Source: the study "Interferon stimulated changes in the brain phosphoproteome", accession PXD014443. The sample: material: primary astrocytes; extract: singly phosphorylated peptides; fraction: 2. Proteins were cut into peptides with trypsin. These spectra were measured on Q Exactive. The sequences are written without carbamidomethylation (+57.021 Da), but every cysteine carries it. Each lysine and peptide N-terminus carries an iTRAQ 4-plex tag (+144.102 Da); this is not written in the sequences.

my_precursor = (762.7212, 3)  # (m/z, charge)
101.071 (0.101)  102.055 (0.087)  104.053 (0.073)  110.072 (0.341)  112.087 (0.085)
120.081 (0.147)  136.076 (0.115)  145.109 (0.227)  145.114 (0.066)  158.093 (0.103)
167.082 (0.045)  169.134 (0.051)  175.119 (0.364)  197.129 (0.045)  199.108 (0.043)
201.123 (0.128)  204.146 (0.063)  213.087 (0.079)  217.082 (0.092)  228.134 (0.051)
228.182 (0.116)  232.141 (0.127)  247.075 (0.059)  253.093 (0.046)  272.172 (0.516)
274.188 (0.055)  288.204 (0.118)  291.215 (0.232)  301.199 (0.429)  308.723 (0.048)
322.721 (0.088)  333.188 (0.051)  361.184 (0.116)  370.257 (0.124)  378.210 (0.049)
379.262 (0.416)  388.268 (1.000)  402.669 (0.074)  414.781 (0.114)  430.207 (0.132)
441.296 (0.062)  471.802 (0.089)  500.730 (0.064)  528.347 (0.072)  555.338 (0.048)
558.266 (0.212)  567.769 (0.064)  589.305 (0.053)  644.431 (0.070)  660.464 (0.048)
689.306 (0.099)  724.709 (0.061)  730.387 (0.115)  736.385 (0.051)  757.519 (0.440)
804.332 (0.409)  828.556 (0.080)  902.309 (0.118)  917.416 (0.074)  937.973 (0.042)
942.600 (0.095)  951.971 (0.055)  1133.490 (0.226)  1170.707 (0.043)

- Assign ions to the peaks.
  y1 291.215 | y2 388.268 | y3 660.464 | y4 757.519 | y4++ 379.262 | y5 828.556 | y5++ 414.781 | y6 942.600 | y6++ 471.802 | y7++ 528.347 | y8 1170.707 | b1 232.141 | b2 361.184 | b6 902.309 | y1-NH3 274.188 | y2-H2O 370.257 | b3-H3PO4 430.207 | b4-H3PO4 558.266 | b5-H3PO4 689.306 | b6-H3PO4 804.332 | b7-H3PO4 917.416 | b9-H3PO4 1133.490 | a1 204.146 | a2 333.188 | int TD 217.082 | int IN 228.134 | int MD 247.075 | int APK 441.296 | int NAPK 555.338 | Imm-Q 101.071 | Imm-E 102.055 | Imm-M 104.053 | cleaved tag 145.109

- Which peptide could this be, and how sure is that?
  SES[+79.9663]QMDITDINAPKPK
Certainty: 99%
Alternatives: none

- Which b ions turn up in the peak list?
  b1, b2 and b6.